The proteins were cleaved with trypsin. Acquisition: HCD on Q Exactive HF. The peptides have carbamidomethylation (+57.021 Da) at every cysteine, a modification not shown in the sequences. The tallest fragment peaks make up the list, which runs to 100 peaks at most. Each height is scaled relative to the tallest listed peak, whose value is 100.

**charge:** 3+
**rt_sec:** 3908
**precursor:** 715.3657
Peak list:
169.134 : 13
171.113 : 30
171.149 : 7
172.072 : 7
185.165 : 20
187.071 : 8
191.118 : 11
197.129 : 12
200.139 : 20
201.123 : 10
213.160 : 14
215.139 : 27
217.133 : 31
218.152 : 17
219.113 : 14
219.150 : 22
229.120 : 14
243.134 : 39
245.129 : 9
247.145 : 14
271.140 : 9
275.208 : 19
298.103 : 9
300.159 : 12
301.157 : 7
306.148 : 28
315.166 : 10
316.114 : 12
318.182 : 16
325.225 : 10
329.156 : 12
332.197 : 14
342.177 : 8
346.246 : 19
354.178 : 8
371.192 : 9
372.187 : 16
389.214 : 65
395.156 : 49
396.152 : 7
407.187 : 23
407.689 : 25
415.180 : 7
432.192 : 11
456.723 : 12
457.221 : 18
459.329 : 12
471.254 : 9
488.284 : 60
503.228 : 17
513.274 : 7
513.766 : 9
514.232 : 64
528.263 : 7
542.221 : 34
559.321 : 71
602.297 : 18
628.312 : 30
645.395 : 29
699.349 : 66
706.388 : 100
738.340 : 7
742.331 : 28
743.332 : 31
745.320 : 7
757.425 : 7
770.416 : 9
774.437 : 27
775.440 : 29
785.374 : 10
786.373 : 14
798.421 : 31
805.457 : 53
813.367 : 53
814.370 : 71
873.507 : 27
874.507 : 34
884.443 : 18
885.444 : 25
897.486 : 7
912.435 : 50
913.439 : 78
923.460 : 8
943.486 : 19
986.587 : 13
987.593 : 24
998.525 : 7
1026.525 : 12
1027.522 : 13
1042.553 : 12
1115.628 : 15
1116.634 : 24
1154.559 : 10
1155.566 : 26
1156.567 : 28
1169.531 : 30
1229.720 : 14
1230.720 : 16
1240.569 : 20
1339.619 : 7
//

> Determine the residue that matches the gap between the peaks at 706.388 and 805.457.
The difference is 99.069, which corresponds to valine (V), residue mass 99.068.

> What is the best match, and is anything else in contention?
[-17.0265]-QADPFPVKGMDAVVFAVGNAK
Conf.: firm

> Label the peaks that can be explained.
y2-H2O (200.139) | y2-NH3 (201.123) | y2 (218.152) | VGN internal (271.140) | b3 (298.103) | y3-NH3 (315.166) | VFA internal (318.182) | PVK internal (325.225) | y3 (332.197) | AVGN internal (342.177) | y4-NH3 (372.187) | y4 (389.214) | b4 (395.156) | KGMD internal (432.192) | y5-NH3 (471.254) | y5 (488.284) | a5 (514.232) | b5 (542.221) | y6 (559.321) | PVKGMD internal (628.312) | y7 (706.388) | b7 (738.340) | y8 (805.457) | b9 (923.460) | b11 (1169.531) | b12 (1240.569) | b13 (1339.619)
Likely also present: RGDNAPMAVIELVEGEIAKK [z=3] - y2 (275.208) | b3 (329.156) | y3 (346.246) | y4 (459.329) | y6 (645.395) | b7 (742.331) | y7 (774.437) | b8 (813.367) | y8 (873.507) | b9 (912.435) | y9 (986.587) | y10 (1115.628) | b11 (1154.559)